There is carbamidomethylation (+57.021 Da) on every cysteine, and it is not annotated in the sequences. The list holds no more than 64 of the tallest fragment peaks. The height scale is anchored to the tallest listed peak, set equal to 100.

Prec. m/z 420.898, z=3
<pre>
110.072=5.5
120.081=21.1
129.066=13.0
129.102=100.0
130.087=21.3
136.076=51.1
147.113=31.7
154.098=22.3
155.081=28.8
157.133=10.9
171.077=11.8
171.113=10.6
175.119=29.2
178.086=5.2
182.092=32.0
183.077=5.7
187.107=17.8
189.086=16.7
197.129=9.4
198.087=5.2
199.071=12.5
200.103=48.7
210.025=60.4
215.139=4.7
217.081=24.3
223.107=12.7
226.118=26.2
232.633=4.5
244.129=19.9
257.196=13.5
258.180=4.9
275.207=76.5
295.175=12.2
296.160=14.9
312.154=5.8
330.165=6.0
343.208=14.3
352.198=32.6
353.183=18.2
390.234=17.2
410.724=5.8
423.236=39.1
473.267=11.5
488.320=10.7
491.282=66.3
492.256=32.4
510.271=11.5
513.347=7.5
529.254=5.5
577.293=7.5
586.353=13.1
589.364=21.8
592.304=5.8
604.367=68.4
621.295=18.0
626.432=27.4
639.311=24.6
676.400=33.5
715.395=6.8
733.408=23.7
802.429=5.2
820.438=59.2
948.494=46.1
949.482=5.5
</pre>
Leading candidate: QALGASELTDKK
Est. probability: 99%
Modifications: none
Chemical formula: C53H93N15O20
Bonds covered: 9 of 11
From protein: Aquaporin AQPAn.G isoform X1 (410915, A0A7M7GXI0)
Location: 7-18
Organism: Apis mellifera
Measured neutral mass: 1259.672 Da
Order not fixed by the main ion series: Q1-A2, G4-A5
Fragment annotation:
mz,ion
129.07,int GA
129.10,y(1)-H2O
130.09,y(1)-NH3
147.11,y(1)
171.11,int LG
182.09,b(2)-H2O
183.08,b(2)-NH3
187.11,y(3)-NH3++
189.09,int SE-CO
197.13,int LT-H2O
199.07,int SE-H2O
200.10,b(2)
215.14,int LT
217.08,int SE
244.13,int DK
257.20,y(2)-H2O
258.18,y(2)-NH3
275.21,y(2)
295.18,b(3)-H2O
296.16,b(3)-NH3
312.15,int SEL-H2O
330.17,int SEL
352.20,b(4)-H2O
353.18,b(4)-NH3
390.23,y(3)
410.72,y(7)++
423.24,b(5)-H2O
473.27,y(4)-H2O
491.28,y(4)
510.27,b(6)-H2O
586.35,y(5)-H2O
604.37,y(5)
639.31,b(7)-H2O
715.40,y(6)-H2O
733.41,y(6)
802.43,y(7)-H2O
820.44,y(7)
948.49,y(9)

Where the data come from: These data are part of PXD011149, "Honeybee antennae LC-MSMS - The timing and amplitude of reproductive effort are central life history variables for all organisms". The sample material stems from Apis mellifera. Digestion protease: trypsin. These spectra were measured on Q Exactive.